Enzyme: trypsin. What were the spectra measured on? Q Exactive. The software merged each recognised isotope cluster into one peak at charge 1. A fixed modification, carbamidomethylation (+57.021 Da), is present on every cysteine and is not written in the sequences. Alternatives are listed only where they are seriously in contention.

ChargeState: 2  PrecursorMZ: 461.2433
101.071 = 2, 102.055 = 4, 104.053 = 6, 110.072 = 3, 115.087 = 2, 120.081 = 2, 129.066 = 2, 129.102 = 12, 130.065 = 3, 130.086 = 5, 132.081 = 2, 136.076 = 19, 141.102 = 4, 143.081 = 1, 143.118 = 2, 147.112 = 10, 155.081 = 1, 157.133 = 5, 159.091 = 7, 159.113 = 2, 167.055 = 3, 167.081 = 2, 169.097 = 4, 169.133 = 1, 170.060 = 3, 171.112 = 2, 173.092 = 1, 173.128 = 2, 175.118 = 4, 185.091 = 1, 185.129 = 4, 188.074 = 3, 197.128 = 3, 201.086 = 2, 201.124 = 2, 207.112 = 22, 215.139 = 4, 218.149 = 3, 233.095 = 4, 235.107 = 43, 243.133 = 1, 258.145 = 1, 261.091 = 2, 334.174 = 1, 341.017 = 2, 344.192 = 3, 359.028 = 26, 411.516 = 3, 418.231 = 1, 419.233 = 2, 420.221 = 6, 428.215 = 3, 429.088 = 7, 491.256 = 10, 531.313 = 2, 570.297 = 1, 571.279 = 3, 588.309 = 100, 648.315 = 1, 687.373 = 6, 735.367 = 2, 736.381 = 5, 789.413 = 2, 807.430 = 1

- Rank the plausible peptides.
  YAVPAGSTR
Posterior probability: 0.99

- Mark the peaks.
  588.309 → y(6)
235.107 → b(2)
207.112 → a(2)
136.076 → imm Y
491.256 → y(5)
420.221 → y(4)
687.373 → y(7)
141.102 → internal PA-CO
175.118 → y(1)
169.097 → internal PA
344.192 → y(7)^2
571.279 → y(6)-NH3
197.128 → internal VP
101.071 → internal AG-CO
143.118 → internal AV-CO
129.066 → internal AG
171.112 → internal AV
570.297 → y(6)-H2O
169.133 → internal VP-CO
334.174 → b(3)